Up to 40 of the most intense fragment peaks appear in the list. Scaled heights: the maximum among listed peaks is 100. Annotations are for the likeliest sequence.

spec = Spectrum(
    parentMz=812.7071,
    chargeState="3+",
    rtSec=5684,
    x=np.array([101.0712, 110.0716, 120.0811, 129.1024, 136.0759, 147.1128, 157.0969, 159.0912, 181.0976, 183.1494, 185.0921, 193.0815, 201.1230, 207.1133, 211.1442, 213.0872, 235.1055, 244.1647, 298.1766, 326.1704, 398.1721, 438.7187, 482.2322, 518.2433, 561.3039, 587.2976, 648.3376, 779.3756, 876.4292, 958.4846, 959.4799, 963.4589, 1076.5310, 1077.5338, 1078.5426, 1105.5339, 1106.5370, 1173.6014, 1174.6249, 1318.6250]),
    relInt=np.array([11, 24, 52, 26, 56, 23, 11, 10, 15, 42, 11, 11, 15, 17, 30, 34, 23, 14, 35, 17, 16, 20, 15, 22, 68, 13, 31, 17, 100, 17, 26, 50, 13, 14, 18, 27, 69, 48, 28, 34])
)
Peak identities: {"y8": 876.4292, "y5": 561.3039, "imm. Y": 136.0759, "imm. F": 120.0811, "y9": 963.4589, "y11": 1173.6014, "PL-CO internal": 183.1494, "PLS internal": 298.1766, "y6": 648.3376, "PL internal": 211.1442, "y1-H2O": 129.1024, "y1": 147.1128, "b2": 235.1055, "y8^2": 438.7187, "y10 iso2": 1078.5426, "y7": 779.3756, "a2": 207.1133, "b3": 398.1721, "y9^2": 482.2322, "LS internal": 201.1230, "y10 iso1": 1077.5338, "y11^2": 587.2976, "y10": 1076.5310, "SP internal": 185.0921, "SP-CO internal": 157.0969}
Peptide candidates:
  YAYFNGCSSPTAPLSPMSPPGYK isolated at M+1 55%
  YAYFN(+0.98)GCSSPTAPLSPMSPPGYK 30%
  something unlisted 15%
The extra dalton could be deamidation or an isotope peak.
Protein match: Gap junction alpha-1 protein (Gja1, P23242)
Organism: Mus musculus
Measured neutral mass: 2435.099 Da (M+1 peak)

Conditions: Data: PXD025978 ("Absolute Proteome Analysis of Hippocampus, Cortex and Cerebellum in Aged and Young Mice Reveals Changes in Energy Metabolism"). The sample was obtained from Mus musculus. The sample: strain: C57BL/10J; extract: SDS lysate, MED FASP LysC and trypsin digest. Peptides were generated by digestion with trypsin. Recorded with HCD fragmentation (instrument: Q Exactive HF).